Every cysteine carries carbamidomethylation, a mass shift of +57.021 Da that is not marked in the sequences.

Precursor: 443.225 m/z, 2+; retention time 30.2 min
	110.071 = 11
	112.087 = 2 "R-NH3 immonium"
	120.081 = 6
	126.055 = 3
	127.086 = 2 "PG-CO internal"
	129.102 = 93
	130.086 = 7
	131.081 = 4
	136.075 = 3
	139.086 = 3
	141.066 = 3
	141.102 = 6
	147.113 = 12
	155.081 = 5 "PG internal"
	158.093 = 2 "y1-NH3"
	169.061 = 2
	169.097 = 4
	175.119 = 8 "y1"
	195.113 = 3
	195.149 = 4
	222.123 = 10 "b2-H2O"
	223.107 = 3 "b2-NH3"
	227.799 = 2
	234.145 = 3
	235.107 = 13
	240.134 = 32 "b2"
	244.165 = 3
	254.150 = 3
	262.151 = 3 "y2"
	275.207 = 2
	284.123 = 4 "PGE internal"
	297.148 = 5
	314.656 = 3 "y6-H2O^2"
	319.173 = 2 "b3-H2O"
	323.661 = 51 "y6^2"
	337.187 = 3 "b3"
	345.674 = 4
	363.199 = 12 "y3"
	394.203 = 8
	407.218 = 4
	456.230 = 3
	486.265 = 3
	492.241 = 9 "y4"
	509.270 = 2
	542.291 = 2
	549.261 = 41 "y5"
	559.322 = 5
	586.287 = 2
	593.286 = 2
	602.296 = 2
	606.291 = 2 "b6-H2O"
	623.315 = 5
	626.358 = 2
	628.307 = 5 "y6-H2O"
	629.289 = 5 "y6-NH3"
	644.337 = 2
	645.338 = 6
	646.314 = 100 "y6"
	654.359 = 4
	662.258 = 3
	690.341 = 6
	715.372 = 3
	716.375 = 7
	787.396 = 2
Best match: [Gln->pyro-Glu]-QKPGETSR
Conf.: 99%
Modifications: cyclisation to pyroglutamate on the N-terminus; Theoretical neutral mass: 884.4352 Da; Protein's organism: Mus musculus; Neutral mass: 884.435 Da; Residues the ladder does not order: Q1-K2

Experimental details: organism=Mus musculus. The proteins were cleaved with trypsin. Run on Orbitrap Exploris 480, fragmented with HCD.